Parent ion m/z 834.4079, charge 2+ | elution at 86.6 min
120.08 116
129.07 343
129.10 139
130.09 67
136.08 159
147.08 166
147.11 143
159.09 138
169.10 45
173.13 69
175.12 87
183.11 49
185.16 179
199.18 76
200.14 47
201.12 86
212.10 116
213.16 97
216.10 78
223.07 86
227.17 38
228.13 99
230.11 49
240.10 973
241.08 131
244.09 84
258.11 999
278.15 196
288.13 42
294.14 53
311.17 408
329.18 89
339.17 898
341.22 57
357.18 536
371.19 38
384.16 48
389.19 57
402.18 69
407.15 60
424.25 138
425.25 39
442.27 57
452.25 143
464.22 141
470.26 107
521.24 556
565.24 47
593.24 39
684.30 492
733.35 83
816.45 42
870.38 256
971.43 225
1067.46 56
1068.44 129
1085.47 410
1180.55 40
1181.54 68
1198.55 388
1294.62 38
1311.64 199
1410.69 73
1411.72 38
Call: EQVIINTWYGGEMK
Probability: 50%
Other candidates: EQVILNTWYGGEMK, probability 50%
The I/L forms fit the peaks equally well.
Observed mass: 1666.801 Da
Identified fragments (top candidate): 129.10 y1-H2O, 130.09 y1-NH3, 136.08 Y immonium, 147.11 y1, 159.09 W immonium, 185.16 int(VI-CO), 199.18 int(II-CO), 200.14 int(QV-CO), 213.16 int(VI), 216.10 int(NT), 227.17 int(II), 228.13 int(QV), 230.11 a2, 240.10 b2-H2O, 241.08 b2-NH3, 244.09 int(GGE), 258.11 b2, 278.15 y2, 288.13 int(TW), 329.18 a3, 339.17 b3-H2O, 341.22 int(QVI), 357.18 b3, 384.16 int(NTW-H2O), 389.19 y3-H2O, 402.18 int(NTW), 442.27 a4, 452.25 b4-H2O, 464.22 y4, 470.26 b4, 521.24 y5, 565.24 int(NTWY), 684.30 y6, 870.38 y7, 971.43 y8, 1067.46 y9-H2O, 1068.44 y9-NH3, 1085.47 y9, 1180.55 y10-H2O, 1181.54 y10-NH3, 1198.55 y10, 1311.64 y11

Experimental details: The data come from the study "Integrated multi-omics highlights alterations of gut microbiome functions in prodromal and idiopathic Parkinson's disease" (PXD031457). Experimental condition: organism: human gut metagenome; material: feces. Digestion protease: trypsin. Note that the instrument was Q Exactive HF.